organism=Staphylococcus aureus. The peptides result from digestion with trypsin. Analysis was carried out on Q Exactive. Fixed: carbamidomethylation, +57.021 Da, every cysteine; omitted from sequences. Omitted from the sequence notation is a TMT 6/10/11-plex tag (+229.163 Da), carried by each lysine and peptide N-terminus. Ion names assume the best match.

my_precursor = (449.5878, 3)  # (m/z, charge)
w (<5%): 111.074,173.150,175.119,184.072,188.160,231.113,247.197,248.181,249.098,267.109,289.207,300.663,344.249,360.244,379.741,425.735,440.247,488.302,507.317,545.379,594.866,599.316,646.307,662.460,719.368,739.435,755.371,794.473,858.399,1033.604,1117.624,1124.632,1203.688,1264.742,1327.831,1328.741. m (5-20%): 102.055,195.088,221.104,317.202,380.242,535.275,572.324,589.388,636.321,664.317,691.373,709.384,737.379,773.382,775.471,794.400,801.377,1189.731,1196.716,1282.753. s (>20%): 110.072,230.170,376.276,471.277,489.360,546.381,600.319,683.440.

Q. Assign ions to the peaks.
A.
m/z 376.276: y1
m/z 489.360: y2
m/z 546.381: y3
m/z 683.440: y4
m/z 317.202: b1
m/z 535.275: b3
m/z 664.317: b4
m/z 801.377: b5
m/z 858.399: b6
m/z 794.473: y5-H2O
m/z 471.277: b3-CH4SO
m/z 600.319: b4-CH4SO
m/z 646.307: b4-H2O
m/z 737.379: b5-CH4SO
m/z 794.400: b6-CH4SO
m/z 289.207: a1
m/z 360.244: a2
m/z 636.321: a4
m/z 773.382: a5
m/z 195.088: int HG
m/z 249.098: int EH-H2O
m/z 267.109: int EH
m/z 102.055: immonium E
m/z 110.072: immonium H
m/z 230.170: whole tag
m/z 111.074: immonium H iso1

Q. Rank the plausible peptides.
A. SAM(+15.99)EHGLK (99%)

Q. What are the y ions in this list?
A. y1, y2, y3 and y4.

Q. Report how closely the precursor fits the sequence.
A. Against the calculated m/z of 449.5883, the error is -1.0 ppm.

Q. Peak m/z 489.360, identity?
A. m/z 489.360: y2, the last 2 residues (LK), charge 1+.